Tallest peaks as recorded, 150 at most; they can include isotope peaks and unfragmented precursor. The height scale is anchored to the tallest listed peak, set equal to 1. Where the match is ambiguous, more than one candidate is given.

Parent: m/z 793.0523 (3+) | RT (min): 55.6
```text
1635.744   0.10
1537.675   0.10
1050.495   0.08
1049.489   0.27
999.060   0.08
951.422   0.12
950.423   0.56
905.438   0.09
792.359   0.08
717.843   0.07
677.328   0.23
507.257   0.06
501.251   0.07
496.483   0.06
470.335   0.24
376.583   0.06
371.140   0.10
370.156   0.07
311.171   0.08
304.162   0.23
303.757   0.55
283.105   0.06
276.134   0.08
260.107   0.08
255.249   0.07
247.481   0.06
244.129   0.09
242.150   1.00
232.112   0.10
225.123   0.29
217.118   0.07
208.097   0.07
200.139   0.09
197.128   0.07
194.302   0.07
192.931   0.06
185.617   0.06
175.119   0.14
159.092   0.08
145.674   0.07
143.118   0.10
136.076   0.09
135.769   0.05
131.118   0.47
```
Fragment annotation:
| m/z | ion |
|---|---|
| 175.12 | y1 |
| 304.16 | y2 |
| 677.33 | y5 |
| 950.42 | y8 |
| 1049.49 | y9 |
| 1635.74 | y14 |
| 242.15 | b2 |
| 208.10 | y3-H2O²⁺ |
| 225.12 | b2-NH3 |
| 232.11 | C[Carbamidomethyl]V-CO internal |
| 244.13 | DK internal |
| 260.11 | C[Carbamidomethyl]V internal |
| 501.25 | IQC[Carbamidomethyl]V internal |
| 951.42 | y8+i |
| 1050.50 | y9+i |
Assignment: LQIQC[Carbamidomethyl]VVEDDKVGTDMLEER (high)
Modifications: carbamidomethylation on C5 | Molecular formula: C98H165N27O37S2 | Backbone bonds with an ion: 7 of 19 | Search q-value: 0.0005 | Taxon: Equus caballus | Measured neutral mass: 2376.135 Da

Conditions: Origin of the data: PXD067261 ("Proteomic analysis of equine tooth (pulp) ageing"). Sampled organism(s): Equus caballus. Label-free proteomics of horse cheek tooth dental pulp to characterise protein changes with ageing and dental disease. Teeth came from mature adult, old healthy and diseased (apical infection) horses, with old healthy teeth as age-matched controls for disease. Experimental condition: material: dental pulp of cheek tooth; extract: guanidine hydrochloride extract. Protein digestion was performed with trypsin. Instrument: Q Exactive HF.